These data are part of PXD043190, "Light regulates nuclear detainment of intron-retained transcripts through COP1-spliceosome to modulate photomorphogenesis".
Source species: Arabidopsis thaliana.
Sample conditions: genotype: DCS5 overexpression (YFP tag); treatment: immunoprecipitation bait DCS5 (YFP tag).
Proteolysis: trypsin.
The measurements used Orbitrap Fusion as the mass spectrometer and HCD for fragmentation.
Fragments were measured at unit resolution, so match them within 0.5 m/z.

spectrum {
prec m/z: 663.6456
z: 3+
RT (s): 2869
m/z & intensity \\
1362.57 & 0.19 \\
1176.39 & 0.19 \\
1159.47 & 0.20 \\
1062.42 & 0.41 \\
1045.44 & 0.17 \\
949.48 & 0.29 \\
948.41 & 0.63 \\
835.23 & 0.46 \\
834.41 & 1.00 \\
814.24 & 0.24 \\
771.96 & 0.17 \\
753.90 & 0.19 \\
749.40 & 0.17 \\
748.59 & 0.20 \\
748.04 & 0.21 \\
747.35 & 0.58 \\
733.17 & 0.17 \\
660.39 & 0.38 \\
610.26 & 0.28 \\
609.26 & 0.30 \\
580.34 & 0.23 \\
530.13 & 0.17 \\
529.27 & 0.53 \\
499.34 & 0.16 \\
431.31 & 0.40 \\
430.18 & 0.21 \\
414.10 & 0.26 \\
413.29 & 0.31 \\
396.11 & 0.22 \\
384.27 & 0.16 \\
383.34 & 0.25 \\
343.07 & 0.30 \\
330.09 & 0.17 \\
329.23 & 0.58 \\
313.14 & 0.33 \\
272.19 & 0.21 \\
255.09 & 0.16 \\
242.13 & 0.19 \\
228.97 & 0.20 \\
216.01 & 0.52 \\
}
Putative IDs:
#1 TNSGAPVWNNNSSMTVGPR | 0.99
PTMs: none
Formula: C82H129N27O29S
Calculated monoisotopic mass: 1987.9170 Da
Precursor mass error: -1.0 ppm
Intensity explained: 64%
Backbone bonds with an ion: 12 of 18
Precursor neutral mass: 1987.915 Da
Order taken from the database: T1-N2, S3-A5, P6-V7, T15-V16, P18-R19
Explained peaks:
ion	m/z
y2 +PR	272.19
y3 +G	329.23
y5 +TV	529.27
y6 +M	660.39
y7 +S	747.35
y8 +S	834.41
y9 +N	948.41
y10 +N	1062.42
y11 +N	1176.39
y12 +W	1362.57
b2 +TN	216.01
b5 +SGA	431.31
y2-17	255.09
y10-17	1045.44
y11-17	1159.47
b4-17	343.07
b7-18	609.26
y5 isotope	530.13
y8 isotope	835.23
y9 isotope	949.48